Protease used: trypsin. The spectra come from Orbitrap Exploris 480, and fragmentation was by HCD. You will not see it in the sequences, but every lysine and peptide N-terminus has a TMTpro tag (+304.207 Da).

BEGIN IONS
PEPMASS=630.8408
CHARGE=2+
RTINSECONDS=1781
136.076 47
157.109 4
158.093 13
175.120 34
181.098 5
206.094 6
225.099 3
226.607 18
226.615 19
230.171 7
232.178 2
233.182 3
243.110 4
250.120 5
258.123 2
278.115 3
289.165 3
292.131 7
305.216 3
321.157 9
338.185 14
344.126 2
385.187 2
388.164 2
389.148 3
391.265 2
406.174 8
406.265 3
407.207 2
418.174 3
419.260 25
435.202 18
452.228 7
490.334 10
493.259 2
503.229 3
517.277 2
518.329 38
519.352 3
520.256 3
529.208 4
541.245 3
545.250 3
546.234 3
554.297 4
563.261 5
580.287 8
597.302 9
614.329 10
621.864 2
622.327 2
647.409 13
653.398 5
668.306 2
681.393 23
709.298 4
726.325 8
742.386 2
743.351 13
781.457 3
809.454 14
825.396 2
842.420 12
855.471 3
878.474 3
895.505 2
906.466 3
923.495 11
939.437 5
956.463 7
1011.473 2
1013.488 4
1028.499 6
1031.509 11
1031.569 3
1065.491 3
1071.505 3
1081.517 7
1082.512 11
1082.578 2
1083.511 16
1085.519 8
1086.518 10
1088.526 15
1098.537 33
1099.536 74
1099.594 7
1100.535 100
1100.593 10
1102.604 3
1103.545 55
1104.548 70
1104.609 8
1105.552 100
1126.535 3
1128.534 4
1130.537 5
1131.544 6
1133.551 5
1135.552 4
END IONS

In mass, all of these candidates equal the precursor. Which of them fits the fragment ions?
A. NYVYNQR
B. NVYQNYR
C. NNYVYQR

B
The b and y ion matches total 5 for A, 11 for B and 3 for C.

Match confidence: 99%
Fragment matches: imm(Y) 136.076, b2 518.329, y1 175.120, b1 419.260, b3 681.393, y3-NH3 435.202, b4 809.454, y2 338.185, y5 743.351, y1-NH3 158.093, y6 842.420, b5 923.495, a2 490.334, y2-NH3 321.157, y4 580.287, internal YQN 406.174, y5-NH3 726.325, y3 452.228, y4-NH3 563.261, a3 653.398, y1-H2O 157.109, tag ion 305.216, a4 781.457, b5-NH3 906.466, p-NH3²⁺ 622.327, y6-NH3 825.396, a5 895.505, a1 391.265